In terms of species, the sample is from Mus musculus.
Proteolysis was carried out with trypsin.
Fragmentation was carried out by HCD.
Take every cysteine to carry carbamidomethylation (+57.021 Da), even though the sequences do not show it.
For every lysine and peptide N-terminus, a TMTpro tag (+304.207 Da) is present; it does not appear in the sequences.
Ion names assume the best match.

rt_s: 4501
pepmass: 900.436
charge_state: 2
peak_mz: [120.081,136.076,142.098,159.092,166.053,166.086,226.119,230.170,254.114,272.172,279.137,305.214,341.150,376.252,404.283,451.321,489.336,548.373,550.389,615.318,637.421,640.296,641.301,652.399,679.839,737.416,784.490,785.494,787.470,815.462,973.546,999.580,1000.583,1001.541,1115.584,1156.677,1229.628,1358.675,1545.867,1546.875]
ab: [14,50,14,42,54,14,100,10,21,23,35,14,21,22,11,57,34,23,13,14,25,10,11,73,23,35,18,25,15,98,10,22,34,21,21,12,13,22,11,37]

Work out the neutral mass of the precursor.
1798.857 Da [(m/z − 1.00728) × 2].

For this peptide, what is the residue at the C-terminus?
Methionine (M)

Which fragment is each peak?
815.462 b4; 652.399 b3; 166.053 y1; 136.076 imm. Y; 159.092 imm. W; 279.137 y2; 489.336 b2; 376.252 b1; 1358.675 b8; 1001.541 b5; 1115.584 b6; 787.470 a4; 305.214 whole tag; 1229.628 b7; 973.546 a5

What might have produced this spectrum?
ALYYWNNEYIM(+15.99) (0.99)

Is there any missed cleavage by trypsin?
None.

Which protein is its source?
Serine/threonine-protein phosphatase 2A 56 kDa regulatory subunit epsilon isoform (Ppp2r5e, Q61151), residues 363 to 373 (not unique: other genes encoding it, 2).

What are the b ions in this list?
b1, b2, b3, b4, b5, b6, b7 and b8.

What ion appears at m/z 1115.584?
At m/z 1115.584: b6, corresponding to the first 6 residues (ALYYWN), charge 1+.